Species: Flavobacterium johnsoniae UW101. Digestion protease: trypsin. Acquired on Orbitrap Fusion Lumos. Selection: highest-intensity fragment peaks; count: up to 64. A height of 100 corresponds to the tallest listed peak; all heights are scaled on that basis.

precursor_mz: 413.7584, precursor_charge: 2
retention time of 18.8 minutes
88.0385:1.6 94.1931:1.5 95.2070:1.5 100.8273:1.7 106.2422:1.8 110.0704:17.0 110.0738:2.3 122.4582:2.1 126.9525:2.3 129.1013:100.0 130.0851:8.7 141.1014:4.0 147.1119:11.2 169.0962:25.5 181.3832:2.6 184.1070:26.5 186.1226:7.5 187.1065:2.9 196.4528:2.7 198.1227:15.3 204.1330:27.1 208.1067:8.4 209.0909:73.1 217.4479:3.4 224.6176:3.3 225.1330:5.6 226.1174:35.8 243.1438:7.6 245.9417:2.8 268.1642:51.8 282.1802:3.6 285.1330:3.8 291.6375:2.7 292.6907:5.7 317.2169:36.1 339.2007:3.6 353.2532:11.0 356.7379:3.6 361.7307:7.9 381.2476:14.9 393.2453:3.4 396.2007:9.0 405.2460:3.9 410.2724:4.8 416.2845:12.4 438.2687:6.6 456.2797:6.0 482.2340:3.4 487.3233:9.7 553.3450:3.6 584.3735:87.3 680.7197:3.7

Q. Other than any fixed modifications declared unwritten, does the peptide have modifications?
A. Modifications to report: none.

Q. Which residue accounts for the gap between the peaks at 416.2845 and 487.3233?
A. The two peaks differ by 71.0388; this matches alanine (A), residue mass 71.0371.

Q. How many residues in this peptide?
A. The peptide has 8 residues.

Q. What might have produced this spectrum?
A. NKPAVLGK 0.99

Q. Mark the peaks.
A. y1 147.1119, y2 204.1330, y3 317.2169, y4 416.2845, y5 487.3233, y6 584.3735, y6++ 292.6907, y7++ 356.7379, b2 243.1438, y1-H2O 129.1013, y1-NH3 130.0851, y2-H2O 186.1226, y2-NH3 187.1065, b2-H2O 225.1330, b2-NH3 226.1174, p-NH3++ 405.2460, int PAV 268.1642, int PAVL 381.2476, int PAVLG 438.2687

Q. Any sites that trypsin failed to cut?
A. None were missed.

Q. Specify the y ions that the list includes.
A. y1, y2, y3, y4, y5, y6 and y7.

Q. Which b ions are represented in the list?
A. b2.

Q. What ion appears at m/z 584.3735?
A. Ion: y6. m/z: 584.3735. Corresponds to the last 6 residues (PAVLGK), charge 1+.